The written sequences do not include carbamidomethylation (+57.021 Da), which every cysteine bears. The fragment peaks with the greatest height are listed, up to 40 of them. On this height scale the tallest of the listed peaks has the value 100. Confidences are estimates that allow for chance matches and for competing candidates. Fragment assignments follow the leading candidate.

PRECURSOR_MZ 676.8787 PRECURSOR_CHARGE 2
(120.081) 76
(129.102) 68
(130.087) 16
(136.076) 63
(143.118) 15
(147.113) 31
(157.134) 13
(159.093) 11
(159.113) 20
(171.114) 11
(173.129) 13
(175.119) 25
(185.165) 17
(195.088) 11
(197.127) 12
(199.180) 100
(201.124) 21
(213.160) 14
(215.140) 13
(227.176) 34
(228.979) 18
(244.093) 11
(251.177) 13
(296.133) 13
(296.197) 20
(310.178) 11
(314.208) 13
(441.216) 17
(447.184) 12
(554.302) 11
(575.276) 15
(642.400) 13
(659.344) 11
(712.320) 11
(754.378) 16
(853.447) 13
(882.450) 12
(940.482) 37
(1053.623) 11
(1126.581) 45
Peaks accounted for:
y1-H2O: 129.102
y1-NH3: 130.087
Y immonium: 136.076
int. VA-CO: 143.118
y1: 147.113
int. VA: 171.114
int. IS-CO: 173.129
a2: 199.180
int. IS: 201.124
b2: 227.176
b3-H2O: 296.197
y2: 310.178
b3: 314.208
y3: 441.216
y4: 554.302
y6: 754.378
y7: 853.447
y8: 940.482
y10: 1126.581
Call: LISVSVAEIMYK (high, 99%)
Mods: none
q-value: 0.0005
Observed mass: 1351.743 Da
Order taken from the database: A7-E8

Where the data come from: Digestion: trypsin. Data were collected with HCD fragmentation on Orbitrap Exploris 480.